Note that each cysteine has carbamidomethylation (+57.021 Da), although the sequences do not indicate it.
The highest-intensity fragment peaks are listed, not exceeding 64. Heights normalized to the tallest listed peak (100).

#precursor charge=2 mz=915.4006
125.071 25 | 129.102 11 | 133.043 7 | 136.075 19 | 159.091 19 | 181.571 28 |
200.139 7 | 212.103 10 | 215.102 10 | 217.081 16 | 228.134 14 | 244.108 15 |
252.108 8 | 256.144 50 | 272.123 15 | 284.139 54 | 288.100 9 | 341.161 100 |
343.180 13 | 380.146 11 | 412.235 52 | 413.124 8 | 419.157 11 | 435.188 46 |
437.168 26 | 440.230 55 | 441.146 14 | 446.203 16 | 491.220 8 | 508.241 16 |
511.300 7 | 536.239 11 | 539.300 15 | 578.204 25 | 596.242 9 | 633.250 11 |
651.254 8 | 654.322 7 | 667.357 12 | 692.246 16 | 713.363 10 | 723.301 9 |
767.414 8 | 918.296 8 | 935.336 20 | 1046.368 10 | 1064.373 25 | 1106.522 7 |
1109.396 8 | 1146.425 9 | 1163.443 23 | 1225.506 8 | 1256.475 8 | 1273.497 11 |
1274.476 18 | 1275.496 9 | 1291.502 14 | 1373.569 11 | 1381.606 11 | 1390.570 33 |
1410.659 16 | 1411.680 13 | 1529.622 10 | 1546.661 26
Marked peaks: 441.15 is y3 +CDF, 578.20 is y4 +H, 692.25 is y5 +N, 935.34 is y7 +NE, 1064.37 is y8 +E, 1163.44 is y9 +V, 1291.50 is y10 +Q, 1390.57 is y11 +V, 1546.66 is y13 +GV, 284.14 is b2 +PW, 341.16 is b3 +G, 440.23 is b4 +V, 539.30 is b5 +V, 667.36 is b6 +Q, 1046.37 is y8-H2O, 1146.43 is y9-NH3, 1273.50 is y10-H2O, 1274.48 is y10-NH3, 1529.62 is y13-NH3, 256.14 is a2, 412.24 is a4, 511.30 is a5, 200.14 is internal VQ-CO, 228.13 is internal VQ, 244.11 is internal WG, 252.11 is internal NH, 413.12 is internal HCD, 133.04 is imm(C(cam)), 159.09 is imm(W)
Match: PWGVVQVENENHCDF [confident, 99%]
Mods: only the fixed ones; Molecular formula: C80H112N22O26S; Theoretical neutral mass: 1828.7839 Da; Matched intensity: 59%; Bond coverage: 10 of 14; Observed mass: 1828.787 Da; Order not fixed by the main ion series: P1-W2, N9-E10, C13-F15

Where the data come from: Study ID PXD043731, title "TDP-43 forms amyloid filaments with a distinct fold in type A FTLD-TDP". The specimen is from Homo sapiens. Peptides were produced with chymotrypsin as the protease. The instrument was Orbitrap Eclipse, and the fragmentation method was HCD.